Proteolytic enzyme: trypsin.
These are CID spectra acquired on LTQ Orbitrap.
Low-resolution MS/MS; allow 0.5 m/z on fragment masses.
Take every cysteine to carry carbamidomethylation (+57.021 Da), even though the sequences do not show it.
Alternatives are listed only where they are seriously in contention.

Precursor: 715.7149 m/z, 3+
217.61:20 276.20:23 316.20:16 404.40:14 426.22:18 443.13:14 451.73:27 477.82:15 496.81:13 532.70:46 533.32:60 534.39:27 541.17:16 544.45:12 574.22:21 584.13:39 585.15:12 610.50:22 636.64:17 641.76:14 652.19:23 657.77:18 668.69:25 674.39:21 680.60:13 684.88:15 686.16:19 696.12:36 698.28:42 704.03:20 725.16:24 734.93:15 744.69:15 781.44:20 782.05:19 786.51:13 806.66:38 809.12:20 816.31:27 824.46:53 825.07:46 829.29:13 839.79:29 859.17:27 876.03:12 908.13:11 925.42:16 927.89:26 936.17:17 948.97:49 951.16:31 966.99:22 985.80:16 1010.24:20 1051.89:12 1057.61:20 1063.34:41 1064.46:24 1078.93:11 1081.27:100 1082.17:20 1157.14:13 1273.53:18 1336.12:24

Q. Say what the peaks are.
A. y2+ = 276.20, y4+ = 533.32, y5+ = 696.12, y6+ = 809.12, y14++ = 781.44, y15++ = 824.46, b6+ = 584.13, b10+ = 1010.24, b11+ = 1081.27, b11++ = 541.17, b14++ = 668.69, b15++ = 725.16, b16++ = 806.66, b19++ = 985.80, b10-H2O++ = 496.81, y9++ or b11-H2O++ = 532.70, y4+ M+1 = 534.39, b6+ M+1 = 585.15, b11+ M+1 = 1082.17

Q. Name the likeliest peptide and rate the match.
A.
#1 ALAQLSPTLDAPSAIYEQTR | 99%

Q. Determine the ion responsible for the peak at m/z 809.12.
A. The peak at m/z 809.12 is y6+: the last 6 residues (IYEQTR), charge 1+.

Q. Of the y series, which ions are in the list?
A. y2, y4, y5, y6, y14 and y15.

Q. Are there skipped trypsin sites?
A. No missed cleavages.